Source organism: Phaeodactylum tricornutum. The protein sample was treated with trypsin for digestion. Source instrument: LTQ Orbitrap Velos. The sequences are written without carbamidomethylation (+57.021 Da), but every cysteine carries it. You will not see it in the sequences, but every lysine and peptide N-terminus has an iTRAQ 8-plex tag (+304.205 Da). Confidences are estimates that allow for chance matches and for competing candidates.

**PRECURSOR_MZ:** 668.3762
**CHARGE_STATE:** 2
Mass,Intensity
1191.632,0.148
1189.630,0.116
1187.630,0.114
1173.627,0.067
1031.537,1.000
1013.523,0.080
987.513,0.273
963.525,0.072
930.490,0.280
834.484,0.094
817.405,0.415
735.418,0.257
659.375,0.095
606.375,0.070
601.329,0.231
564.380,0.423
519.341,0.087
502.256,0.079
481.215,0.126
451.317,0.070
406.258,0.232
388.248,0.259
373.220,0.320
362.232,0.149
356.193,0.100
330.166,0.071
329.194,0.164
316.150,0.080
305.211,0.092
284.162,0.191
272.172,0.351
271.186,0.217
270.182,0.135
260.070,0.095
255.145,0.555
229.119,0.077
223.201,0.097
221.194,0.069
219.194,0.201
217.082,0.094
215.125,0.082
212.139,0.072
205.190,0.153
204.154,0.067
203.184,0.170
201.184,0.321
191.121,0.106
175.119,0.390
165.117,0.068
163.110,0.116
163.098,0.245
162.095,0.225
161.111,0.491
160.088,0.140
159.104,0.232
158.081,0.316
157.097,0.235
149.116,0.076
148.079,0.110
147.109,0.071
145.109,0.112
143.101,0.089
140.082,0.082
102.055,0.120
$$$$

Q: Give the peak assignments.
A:
y1 175.119
y2 272.172
y3 373.220
y4 502.256
y5 601.329
y7 817.405
y8 930.490
b1 406.258
b2 519.341
b3 606.375
b4 735.418
b5 834.484
b6 963.525
y2-NH3 255.145
y3-NH3 356.193
prec-H2O++ 659.375
int(SEV) 316.150
int(ISE) 330.166
imm E 102.055
cleaved tag 305.211

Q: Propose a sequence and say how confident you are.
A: TISEVETPR, probability 0.99

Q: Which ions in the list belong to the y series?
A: y1, y2, y3, y4, y5, y7 and y8.

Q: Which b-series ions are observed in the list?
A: b1, b2, b3, b4, b5 and b6.

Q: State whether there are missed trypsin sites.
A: Zero missed sites.

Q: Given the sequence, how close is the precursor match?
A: The theoretical m/z is 668.3747, which gives an error of +2.2 ppm.